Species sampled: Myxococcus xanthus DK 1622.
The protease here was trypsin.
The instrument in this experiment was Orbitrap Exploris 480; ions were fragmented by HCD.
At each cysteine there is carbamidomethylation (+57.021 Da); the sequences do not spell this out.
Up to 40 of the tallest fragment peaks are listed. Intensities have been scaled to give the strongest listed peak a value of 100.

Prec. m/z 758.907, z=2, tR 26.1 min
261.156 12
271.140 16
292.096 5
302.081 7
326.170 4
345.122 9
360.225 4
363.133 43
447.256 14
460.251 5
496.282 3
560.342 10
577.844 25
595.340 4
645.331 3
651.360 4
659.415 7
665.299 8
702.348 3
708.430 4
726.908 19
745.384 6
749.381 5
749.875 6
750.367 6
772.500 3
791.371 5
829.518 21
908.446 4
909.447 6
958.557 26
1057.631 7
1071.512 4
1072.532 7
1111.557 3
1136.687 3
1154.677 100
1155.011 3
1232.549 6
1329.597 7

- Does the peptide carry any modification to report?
  Yes, it has oxidation on M4.

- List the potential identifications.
  ASGM(+15.99)PVEGLVLSVNK
Conf.: high
Other possibilities: none found

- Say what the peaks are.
  261.156 → y2
360.225 → y3
447.256 → y4
560.342 → y5
659.415 → y6
772.500 → y7
829.518 → y8
958.557 → y9
1057.631 → y10
1154.677 → y11
577.844 → y11^2+
651.360 → y12^2+
363.133 → b4
1136.687 → y11-H2O
345.122 → b4-H2O
726.908 → precursor-CH4SO^2+
292.096 → int. SGM(+15.99)
326.170 → int. PVE

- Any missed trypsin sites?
  No.

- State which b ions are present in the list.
  b4.

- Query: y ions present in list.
  y2, y3, y4, y5, y6, y7, y8, y9, y10, y11 and y12.